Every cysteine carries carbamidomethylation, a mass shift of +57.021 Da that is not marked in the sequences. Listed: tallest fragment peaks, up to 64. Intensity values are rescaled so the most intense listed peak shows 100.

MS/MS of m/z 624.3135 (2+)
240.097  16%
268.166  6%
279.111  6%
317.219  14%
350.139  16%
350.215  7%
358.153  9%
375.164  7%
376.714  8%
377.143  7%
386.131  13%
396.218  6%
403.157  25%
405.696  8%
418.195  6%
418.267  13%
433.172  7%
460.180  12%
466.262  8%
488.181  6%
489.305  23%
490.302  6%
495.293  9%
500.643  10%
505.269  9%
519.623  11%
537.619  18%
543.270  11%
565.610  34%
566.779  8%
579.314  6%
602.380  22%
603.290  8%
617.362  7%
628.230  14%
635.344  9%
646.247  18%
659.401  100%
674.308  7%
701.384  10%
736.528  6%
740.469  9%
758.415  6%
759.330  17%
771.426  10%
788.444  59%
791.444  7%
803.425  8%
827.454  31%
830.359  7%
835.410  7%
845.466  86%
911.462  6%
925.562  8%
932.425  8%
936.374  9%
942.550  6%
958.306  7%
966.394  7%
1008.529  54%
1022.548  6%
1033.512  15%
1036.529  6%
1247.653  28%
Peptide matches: {"[Gln->pyro-Glu]-QQYGEGLATAVK": "99%"}
Mods: cyclisation to pyroglutamate on the N-terminus
Calculated monoisotopic mass: 1246.6194 Da
Share of listed intensity explained: 57%
Bonds covered: 8 of 11
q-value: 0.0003
Residues whose order the peaks leave open: Q1-Q2, A10-K12
Fragment assignments:
b2+: 240.10
y3+: 317.22
a3+: 375.16
b3-NH3+: 386.13
b3+: 403.16
y4+: 418.27
b4+: 460.18
y5+: 489.31
y6+: 602.38
b6-H2O+: 628.23
b6+: 646.25
y7+: 659.40
b7+: 759.33
y8-NH3+: 771.43
y8+: 788.44
y9-H2O+: 827.45
b8+: 830.36
y9+: 845.47
y10+: 1008.53

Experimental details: Protease used: trypsin. Mass spectrometer: timsTOF Pro.